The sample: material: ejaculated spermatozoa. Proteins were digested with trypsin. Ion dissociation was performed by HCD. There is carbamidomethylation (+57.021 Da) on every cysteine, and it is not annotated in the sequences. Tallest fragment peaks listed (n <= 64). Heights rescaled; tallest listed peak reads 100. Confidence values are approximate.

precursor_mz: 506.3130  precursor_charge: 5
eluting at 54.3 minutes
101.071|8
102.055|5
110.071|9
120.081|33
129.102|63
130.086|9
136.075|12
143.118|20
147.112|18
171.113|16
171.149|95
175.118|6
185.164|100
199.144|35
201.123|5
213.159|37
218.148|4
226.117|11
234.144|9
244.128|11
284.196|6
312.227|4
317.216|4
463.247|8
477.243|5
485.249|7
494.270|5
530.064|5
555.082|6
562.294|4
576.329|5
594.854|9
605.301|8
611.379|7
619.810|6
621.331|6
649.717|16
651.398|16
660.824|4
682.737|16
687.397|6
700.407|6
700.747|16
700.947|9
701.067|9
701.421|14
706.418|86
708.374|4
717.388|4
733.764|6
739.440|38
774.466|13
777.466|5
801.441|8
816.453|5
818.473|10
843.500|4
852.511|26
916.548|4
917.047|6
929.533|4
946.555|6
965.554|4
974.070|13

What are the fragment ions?
185.164: internal VL-CO | 171.149: a_2 | 706.418: y_19+++ | 129.102: y_1-H2O | 739.440: y_20+++ | 213.159: internal VL | 199.144: b_2 | 120.081: imm. F | 852.511: y_15++ | 143.118: internal VA-CO | 147.112: y_1 | 682.737: y_18+++ | 651.398: y_11++ | 171.113: internal VA | 649.717: y_17+++ | 774.466: y_13++ | 974.070: y_17++ | 244.128: internal DK | 818.473: y_7 | 130.086: y_1-NH3 | 594.854: y_10++ | 234.144: y_2 | 801.441: y_7-NH3 | 101.071: imm. Q | 463.247: y_4 | 611.379: y_16+++ | 917.047: y_16++ iso1 | 687.397: y_6-NH3 | 284.196: internal LVA | 576.329: y_5 | 916.548: y_16++ | 929.533: y_8-NH3 | 843.500: y_15-H2O++ | 312.227: b_3 | 965.554: y_17-NH3++

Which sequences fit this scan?
VVLVAVDKGVFVLNKKNKLTQSK
P(correct): 0.99
Next best: -

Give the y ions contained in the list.
y1, y2, y4, y5, y7, y10, y11, y13, y15, y16, y17, y18, y19 and y20.

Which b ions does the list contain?
b2 and b3.

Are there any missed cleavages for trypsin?
missed=4; after K8, K15, K16 and K18.